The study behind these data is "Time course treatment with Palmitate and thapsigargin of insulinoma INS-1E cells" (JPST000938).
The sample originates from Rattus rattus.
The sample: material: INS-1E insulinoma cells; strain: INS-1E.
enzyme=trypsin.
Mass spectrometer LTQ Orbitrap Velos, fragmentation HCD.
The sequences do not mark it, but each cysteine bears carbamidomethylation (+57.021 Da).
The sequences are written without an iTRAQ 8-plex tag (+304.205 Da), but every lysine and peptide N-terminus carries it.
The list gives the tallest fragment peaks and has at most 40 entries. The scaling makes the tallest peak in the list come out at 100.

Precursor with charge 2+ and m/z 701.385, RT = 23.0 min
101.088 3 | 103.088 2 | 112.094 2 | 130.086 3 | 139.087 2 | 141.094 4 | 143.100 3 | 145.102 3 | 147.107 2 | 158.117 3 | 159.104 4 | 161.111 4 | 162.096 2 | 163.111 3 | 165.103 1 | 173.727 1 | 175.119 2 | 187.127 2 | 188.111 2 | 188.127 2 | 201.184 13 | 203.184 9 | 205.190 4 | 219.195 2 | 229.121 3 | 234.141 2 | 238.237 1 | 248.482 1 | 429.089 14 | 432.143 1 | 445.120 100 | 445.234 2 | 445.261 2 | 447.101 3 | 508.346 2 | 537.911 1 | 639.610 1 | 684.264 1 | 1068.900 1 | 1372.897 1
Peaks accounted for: nothing assigned
Possible sequences: unknown